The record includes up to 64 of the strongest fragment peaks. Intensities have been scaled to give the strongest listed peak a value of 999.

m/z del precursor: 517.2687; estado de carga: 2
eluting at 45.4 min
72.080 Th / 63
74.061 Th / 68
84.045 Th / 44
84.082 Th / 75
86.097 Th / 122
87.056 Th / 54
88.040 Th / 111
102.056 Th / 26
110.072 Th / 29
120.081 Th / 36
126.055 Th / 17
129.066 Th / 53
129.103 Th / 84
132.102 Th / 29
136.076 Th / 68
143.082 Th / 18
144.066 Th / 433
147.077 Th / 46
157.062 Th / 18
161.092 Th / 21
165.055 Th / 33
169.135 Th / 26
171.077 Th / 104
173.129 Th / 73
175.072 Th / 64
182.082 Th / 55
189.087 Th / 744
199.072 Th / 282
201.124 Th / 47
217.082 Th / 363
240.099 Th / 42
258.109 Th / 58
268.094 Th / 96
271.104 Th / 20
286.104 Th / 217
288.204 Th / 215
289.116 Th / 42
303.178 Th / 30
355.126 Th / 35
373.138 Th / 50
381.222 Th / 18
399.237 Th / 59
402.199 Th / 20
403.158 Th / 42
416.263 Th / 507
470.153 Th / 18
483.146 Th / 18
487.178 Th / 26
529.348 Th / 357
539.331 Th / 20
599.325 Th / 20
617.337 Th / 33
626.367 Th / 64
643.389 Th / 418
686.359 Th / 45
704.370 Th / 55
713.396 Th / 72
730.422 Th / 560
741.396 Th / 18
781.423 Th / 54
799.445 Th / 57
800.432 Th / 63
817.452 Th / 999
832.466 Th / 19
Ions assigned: 132.102 y1, 288.204 y2, 416.263 y3, 529.348 y4, 643.389 y5, 730.422 y6, 817.452 y7, 217.082 b2, 399.237 y3-NH3, 626.367 y5-NH3, 713.396 y6-NH3, 799.445 y7-H2O, 800.432 y7-NH3, 199.072 b2-H2O, 286.104 b3-H2O, 373.138 b4-H2O, 487.178 b5-H2O, 88.040 a1, 189.087 a2, 147.077 internal SS-CO, 157.062 internal SS-H2O, 175.072 internal SS, 271.104 internal SSN-H2O, 289.116 internal SSN, 402.199 internal SSNI, 74.061 imm(T), 84.045 imm(Q-NH3), 86.097 imm(L/I), 87.056 imm(N)
Rank 1: DTSSNIQRL 0.99
Mods: none
Calculated monoisotopic mass: 1032.5200 Da
Mass error: +2.8 ppm
Intensity explained: 75%
Source protein: Deoxyribose-phosphate aldolase (DERA, Q9Y315)
Protein positions: 63-71
Taxon: Homo sapiens
Order not fixed by the main ion series: D1-T2

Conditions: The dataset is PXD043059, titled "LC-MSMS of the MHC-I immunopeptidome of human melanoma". The sample was prepared from Homo sapiens. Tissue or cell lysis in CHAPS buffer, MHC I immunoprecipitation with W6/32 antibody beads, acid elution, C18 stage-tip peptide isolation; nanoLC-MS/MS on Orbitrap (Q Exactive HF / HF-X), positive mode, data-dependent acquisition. Sample conditions: extract: MHC class I immunoprecipitated peptides. No protease step here; the peptides were measured undigested.